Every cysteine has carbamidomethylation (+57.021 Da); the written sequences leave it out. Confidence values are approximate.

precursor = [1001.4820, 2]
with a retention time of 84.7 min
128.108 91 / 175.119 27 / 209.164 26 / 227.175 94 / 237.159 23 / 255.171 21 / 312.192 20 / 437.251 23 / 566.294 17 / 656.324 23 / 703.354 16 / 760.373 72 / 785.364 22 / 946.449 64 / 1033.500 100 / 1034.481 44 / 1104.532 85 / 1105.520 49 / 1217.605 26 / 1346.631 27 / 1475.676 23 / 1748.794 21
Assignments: a1 (128.108) | y1 (175.119) | a2 (227.175) | b2-H2O (237.159) | b2 (255.171) | b3 (312.192) | y3 (437.251) | y4 (566.294) | b6 (656.324) | y5 (703.354) | y6 (760.373) | b7 (785.364) | y7 (946.449) | y8 (1033.500) | y9 (1104.532) | y10 (1217.605) | y11 (1346.631) | y12 (1475.676)
Interpretation: (+42.01)-LVGSQEELASWGHEYVR - very likely
Molecular formula: C89H132N24O29 | Error: -4.9 ppm | Cleavages seen: 13 of 16 | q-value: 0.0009 | Taxon: Homo sapiens | Measured neutral mass: 2000.949 Da | Stretches of unproven order: L1-V2, S4-Q5, Y15-V16

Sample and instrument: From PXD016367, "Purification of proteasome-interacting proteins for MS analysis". Source organism: Homo sapiens. For digestion, trypsin was used. Instrument and fragmentation method: Q Exactive, HCD.